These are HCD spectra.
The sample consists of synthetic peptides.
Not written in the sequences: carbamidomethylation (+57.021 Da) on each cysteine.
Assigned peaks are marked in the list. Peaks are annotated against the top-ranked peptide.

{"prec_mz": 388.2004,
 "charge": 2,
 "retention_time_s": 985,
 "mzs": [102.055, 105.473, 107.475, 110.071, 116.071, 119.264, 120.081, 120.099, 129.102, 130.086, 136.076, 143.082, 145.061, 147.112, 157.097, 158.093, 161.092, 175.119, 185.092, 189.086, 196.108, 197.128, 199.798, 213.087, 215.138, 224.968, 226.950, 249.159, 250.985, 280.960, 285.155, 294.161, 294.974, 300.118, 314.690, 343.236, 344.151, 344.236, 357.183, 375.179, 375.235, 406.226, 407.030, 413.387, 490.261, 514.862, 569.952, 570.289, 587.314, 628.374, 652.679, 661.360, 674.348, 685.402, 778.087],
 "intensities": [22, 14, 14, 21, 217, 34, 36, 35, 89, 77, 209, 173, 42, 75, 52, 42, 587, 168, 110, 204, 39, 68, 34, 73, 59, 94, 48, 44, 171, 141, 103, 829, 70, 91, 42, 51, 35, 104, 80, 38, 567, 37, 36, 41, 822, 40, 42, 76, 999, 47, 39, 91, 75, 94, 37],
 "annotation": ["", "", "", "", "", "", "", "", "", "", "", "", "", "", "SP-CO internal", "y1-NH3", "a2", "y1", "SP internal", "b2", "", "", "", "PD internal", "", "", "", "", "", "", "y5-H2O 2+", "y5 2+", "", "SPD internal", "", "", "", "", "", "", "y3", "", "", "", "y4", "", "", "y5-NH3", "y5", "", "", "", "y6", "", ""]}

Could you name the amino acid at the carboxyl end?
That is arginine (R).

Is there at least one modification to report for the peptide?
Modifications to report: none.

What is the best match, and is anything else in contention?
TSPDSLR (confidence 99%)

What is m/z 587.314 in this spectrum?
Assignment for m/z 587.314: y5, i.e. the last 5 residues (PDSLR), charge 1+.

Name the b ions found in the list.
b2.

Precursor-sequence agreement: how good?
A theoretical m/z of 388.2009 puts the error at -1.2 ppm.